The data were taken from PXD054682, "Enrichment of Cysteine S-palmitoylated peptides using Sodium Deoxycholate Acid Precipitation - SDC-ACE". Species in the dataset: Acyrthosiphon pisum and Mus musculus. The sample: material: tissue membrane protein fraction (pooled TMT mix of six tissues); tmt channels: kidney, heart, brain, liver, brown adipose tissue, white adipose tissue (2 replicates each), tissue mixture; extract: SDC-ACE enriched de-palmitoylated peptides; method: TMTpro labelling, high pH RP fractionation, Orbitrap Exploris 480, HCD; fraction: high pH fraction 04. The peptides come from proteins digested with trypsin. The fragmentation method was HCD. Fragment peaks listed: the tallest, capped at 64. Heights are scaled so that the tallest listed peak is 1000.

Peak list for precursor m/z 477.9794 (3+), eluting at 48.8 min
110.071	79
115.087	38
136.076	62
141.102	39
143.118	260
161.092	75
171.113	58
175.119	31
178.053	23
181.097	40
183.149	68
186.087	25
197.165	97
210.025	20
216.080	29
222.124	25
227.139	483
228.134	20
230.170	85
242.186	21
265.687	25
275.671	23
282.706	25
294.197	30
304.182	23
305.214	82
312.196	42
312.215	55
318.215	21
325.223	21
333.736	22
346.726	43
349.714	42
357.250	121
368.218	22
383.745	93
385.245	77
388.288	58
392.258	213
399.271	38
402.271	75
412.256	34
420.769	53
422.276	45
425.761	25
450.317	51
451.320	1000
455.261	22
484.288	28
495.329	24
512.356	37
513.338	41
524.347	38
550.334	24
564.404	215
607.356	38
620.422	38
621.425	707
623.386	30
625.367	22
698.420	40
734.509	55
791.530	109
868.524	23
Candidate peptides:
1) [+304.2071]-VFFGLLK[+304.2071] (possible, 60%)
2) something unlisted (possible, 40%)
Matched peaks: y2++ (282.71), intact tag (305.21), y1+ (451.32), y2+ (564.40), b3+ (698.42), y4+ (734.51), b5+ (868.52)